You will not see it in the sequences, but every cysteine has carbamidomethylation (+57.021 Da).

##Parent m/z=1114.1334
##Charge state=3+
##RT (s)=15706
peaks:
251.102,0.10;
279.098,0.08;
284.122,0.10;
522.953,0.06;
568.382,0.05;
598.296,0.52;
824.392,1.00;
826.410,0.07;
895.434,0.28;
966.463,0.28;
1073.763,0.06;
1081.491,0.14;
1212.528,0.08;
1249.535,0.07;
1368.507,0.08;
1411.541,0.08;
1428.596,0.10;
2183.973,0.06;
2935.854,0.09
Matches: {"DYDQQYENDVSAQENIDTMDAAPEPYYR": "90%"}
Mods: none
Chemical formula: C142H202N36O56S
Calculated mass: 3339.3786 Da
Mass error: -0.1 ppm
Intensity explained: 80%
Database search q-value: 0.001
From protein: CSD domain-containing protein (TRIADDRAFT_64023, B3RZU4)
Residues: 159-186
Measured neutral mass: 3339.378 Da
Fragment assignments:
ion	m/z
y4	598.296
y6	824.392
y7	895.434
y8	966.463
y9	1081.491
y10	1212.528
y12	1428.596
b2	279.098
b12-NH3	1411.541
a2	251.102

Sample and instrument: Species of origin: Trichoplax sp. H2. Sample details: material: whole animals. The digestion used trypsin. The mass spectrometer used was Q Exactive, with HCD as the fragmentation method.